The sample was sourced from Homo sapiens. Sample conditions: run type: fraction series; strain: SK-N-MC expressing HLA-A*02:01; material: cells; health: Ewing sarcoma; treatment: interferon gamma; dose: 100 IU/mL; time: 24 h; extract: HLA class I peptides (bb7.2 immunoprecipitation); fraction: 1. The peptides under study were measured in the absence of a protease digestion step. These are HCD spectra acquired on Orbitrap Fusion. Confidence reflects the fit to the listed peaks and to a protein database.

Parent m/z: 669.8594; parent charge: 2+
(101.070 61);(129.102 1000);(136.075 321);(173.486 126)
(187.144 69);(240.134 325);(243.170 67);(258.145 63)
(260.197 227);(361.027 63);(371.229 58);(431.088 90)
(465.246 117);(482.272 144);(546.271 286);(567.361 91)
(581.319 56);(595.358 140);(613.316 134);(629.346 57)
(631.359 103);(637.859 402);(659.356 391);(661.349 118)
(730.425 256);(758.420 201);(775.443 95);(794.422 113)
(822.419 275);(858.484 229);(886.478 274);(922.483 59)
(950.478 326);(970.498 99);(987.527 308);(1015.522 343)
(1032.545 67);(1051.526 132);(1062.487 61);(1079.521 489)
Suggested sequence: RLM(ox)EIYQEKL, probability 0.99
Chemical formula: C59H99N15O18S; Calculated mass: 1337.7013 Da; Backbone bonds with an ion: 6 of 9; Organism: Homo sapiens; Order taken from the database: R1-M3, K9-L10
Ion assignments: 101.070 immonium Q, 136.075 immonium Y, 243.170 y2-NH3, 260.197 y2, 371.229 y3-H2O, 482.272 b4-CH4SO, 546.271 b4, 595.358 b5-CH4SO, 631.359 a5, 637.859 prec-CH4SO(2+), 659.356 b5, 661.349 prec-NH3(2+), 758.420 b6-CH4SO, 775.443 y6-H2O, 794.422 a6, 822.419 b6, 886.478 b7-CH4SO, 922.483 y7, 950.478 b7, 1015.522 b8-CH4SO, 1051.526 a8, 1062.487 b8-NH3, 1079.521 b8